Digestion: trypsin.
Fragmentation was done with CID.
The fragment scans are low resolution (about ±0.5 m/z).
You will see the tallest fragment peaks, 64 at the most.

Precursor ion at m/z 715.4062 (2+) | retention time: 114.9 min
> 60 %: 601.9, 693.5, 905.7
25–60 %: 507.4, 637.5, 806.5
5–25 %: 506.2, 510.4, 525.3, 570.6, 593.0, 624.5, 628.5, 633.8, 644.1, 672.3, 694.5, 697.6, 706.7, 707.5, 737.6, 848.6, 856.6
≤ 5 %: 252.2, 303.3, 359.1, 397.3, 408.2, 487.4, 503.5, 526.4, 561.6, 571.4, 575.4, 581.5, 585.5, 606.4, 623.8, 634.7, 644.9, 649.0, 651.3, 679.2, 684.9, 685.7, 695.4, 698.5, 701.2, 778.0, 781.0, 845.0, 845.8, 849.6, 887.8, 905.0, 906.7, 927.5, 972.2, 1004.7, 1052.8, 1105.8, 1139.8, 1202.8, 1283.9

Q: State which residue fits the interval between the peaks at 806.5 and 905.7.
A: gap=99.2; residue=valine (V); residue mass=99.1

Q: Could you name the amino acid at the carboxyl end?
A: The residue is lysine (K).

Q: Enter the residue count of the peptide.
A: Number of residues: 13.

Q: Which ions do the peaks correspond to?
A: 693.5 y6, 806.5 y7, 905.7 y8, 1004.7 y9, 1105.8 y10, 1202.8 y11, 601.9 y11 2+, 637.5 y12 2+, 525.3 b5, 624.5 b6, 737.6 b7, 1283.9 b12, 593.0 y11-H2O 2+, 408.2 b4-H2O, 507.4 b5-H2O, 606.4 b6-H2O, 706.7 parent-H2O 2+, 526.4 b5 M+1, 694.5 y6 M+1, 906.7 y8 M+1

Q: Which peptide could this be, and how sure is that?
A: [+43.0058]-IAPTVVIPYNTAK
Assignment confidence: 0.90

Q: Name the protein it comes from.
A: Iron(3+)-hydroxamate-binding protein YxeB (yxeB, P54941), residues 129 to 141.